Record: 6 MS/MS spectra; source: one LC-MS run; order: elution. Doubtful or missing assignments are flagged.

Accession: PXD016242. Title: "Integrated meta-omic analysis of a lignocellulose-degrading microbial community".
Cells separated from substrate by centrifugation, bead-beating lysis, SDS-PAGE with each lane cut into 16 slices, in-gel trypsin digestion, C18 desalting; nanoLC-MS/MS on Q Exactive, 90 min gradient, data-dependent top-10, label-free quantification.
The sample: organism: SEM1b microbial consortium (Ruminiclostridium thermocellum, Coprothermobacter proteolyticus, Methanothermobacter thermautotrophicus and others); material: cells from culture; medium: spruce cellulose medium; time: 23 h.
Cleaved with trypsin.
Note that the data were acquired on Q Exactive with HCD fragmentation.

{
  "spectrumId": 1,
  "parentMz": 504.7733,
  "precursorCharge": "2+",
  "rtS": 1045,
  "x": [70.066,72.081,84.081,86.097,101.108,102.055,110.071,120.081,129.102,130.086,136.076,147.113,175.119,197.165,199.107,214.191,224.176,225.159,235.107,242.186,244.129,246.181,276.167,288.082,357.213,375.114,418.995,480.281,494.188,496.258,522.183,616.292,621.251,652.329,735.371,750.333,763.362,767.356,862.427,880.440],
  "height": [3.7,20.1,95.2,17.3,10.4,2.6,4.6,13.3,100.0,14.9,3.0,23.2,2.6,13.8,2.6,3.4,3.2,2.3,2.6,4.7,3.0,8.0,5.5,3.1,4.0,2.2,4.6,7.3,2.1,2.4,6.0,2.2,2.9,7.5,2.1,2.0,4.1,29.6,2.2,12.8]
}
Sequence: KIN(deam)GDSFVK
Confidence: very strong
Neutral mass: 1007.532 Da
Order not fixed by the main ion series: G4-D5
Peaks accounted for:
72.081,imm(V)
84.081,imm(K-17)
86.097,imm(L/I)
101.108,a1
120.081,imm(F)
129.102,y1-18
130.086,y1-17
147.113,y1
199.107,b4-17^2+
214.191,a2
224.176,b2-18
225.159,b2-17
235.107,SF internal
242.186,b2
246.181,y2
288.082,N(deam)GD internal
357.213,b3
375.114,N(deam)GDS internal
480.281,y4
496.258,precursor-17^2+
616.292,b6
652.329,y6
735.371,a7
750.333,y7-17
763.362,b7
767.356,y7
862.427,b8
880.440,y8

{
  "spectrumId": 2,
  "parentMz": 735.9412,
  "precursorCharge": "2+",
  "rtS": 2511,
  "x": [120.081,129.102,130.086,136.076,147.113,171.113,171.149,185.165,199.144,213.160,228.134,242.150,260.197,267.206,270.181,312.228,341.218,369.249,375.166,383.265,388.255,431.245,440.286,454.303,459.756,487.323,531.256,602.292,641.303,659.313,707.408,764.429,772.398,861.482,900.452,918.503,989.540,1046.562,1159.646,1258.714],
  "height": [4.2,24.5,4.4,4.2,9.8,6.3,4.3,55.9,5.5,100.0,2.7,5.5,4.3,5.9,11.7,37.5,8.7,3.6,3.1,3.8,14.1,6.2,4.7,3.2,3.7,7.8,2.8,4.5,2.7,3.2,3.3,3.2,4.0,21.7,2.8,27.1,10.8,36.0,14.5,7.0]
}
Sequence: IVVIGAGPGGYVGAIK
Confidence: moderate
Neutral mass: 1469.868 Da
Peaks accounted for:
129.102,y1-18
130.086,y1-17
136.076,imm(Y)
147.113,y1
171.113,IG internal
171.149,VV-28 internal
185.165,a2
199.144,VV internal
213.160,b2
228.134,VGA internal
242.150,IGA internal
260.197,y2
270.181,VIG internal
312.228,b3
341.218,VIGA internal
369.249,VVIG internal
375.166,PGGY internal
388.255,y4
431.245,y9^2+
459.756,y10^2+
487.323,y5
531.256,PGGYVG internal
707.408,y7
764.429,y8
861.482,y9
918.503,y10
989.540,y11
1046.562,y12
1159.646,y13
1258.714,y14

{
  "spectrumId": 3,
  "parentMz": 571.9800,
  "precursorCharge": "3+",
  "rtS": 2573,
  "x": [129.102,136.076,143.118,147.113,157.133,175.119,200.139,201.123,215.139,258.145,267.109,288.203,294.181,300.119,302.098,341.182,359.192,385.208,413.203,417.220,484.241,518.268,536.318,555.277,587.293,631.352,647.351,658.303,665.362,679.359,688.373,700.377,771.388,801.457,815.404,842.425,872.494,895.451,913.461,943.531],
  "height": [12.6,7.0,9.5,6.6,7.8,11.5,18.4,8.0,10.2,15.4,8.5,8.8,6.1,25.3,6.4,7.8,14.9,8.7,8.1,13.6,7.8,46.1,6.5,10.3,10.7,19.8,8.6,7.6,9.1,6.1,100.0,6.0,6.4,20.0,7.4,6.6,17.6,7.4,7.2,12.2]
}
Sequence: AGLTAEDIAALGITNQR
Confidence: moderate
Neutral mass: 1712.918 Da
Peaks accounted for:
175.119,y1
215.139,LT internal
417.220,y3
518.268,y4
631.352,y5
658.303,b7
688.373,y6
771.388,b8
801.457,y7
842.425,b9
872.494,y8
895.451,b10-18
913.461,b10
943.531,y9

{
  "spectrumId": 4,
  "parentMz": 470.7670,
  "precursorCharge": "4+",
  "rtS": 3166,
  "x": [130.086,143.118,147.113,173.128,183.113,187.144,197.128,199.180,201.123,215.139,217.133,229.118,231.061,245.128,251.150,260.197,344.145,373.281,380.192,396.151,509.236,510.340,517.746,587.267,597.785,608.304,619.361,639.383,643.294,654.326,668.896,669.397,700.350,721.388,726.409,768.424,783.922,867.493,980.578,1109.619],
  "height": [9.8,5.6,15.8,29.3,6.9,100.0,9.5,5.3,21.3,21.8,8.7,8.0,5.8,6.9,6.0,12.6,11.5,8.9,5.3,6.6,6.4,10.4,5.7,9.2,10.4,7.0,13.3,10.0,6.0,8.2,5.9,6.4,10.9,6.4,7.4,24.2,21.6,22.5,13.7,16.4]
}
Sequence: no confident match
Neutral mass: 1879.039 Da

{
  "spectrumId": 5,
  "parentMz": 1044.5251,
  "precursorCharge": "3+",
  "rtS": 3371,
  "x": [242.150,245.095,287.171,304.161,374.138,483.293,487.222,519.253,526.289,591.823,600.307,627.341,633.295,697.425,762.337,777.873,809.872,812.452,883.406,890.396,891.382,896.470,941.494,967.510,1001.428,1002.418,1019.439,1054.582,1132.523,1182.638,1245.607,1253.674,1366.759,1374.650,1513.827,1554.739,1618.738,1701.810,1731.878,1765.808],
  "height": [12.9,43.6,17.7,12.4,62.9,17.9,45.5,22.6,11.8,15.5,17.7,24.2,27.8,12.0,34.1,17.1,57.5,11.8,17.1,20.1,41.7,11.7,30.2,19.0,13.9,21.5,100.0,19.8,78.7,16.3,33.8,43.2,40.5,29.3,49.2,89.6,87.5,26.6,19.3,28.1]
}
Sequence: TGKPVTLDELQAIFPM(ox)ELIQQ(deam)ENSQER
Confidence: moderate
Alternative assignments: TGKPVTLDELQAIFPM(ox)ELIQ(deam)QENSQER (very weak)
Same sequence; the site is what is uncertain.
Neutral mass: 3130.553 Da
Peaks accounted for, taking the likeliest candidate:
242.150,b5^2+
245.095,PM(ox) internal
287.171,b3
304.161,y2
374.138,PM(ox)E internal
483.293,b5
487.222,PM(ox)EL internal
519.253,y4
526.289,PVTLD internal
591.823,b11^2+
600.307,PM(ox)ELI internal
627.341,b12^2+
633.295,y5
697.425,b7
762.337,y6
777.873,y13-64^2+
809.872,y13^2+
812.452,b8
883.406,y14^2+
891.382,y7
941.494,b9
1001.428,y8-18
1002.418,y8-17
1019.439,y8
1054.582,b10
1132.523,y9
1182.638,b11
1245.607,y10
1253.674,b12
1366.759,b13
1374.650,y11
1513.827,b14
1554.739,y13-64
1618.738,y13
1701.810,y14-64
1765.808,y14

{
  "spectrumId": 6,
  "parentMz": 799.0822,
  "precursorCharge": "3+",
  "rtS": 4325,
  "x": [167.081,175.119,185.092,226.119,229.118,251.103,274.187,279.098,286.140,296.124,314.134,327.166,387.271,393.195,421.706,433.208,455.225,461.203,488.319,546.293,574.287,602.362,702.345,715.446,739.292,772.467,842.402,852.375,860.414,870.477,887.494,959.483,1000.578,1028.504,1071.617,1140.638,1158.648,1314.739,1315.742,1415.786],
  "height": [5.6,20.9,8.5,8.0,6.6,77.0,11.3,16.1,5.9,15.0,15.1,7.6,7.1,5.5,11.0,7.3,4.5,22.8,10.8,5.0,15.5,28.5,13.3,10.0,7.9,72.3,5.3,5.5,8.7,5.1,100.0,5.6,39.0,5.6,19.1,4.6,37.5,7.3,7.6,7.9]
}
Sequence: DYPSEFIQTGVSAIDGLNTLVR
Confidence: moderate
Neutral mass: 2394.225 Da
Peaks accounted for:
167.081,PS-18 internal
175.119,y1
185.092,PS internal
229.118,ID internal
251.103,a2
274.187,y2
279.098,b2
286.140,IDG internal
296.124,PSE-18 internal
314.134,PSE internal
387.271,y3
461.203,PSEF internal
488.319,y4
574.287,PSEFI internal
602.362,y5
702.345,PSEFIQ internal
715.446,y6
739.292,b6
772.467,y7
852.375,b7
887.494,y8
1000.578,y9
1071.617,y10
1140.638,y11-18
1158.648,y11
1314.739,y13
1315.742,y13 M+1
1415.786,y14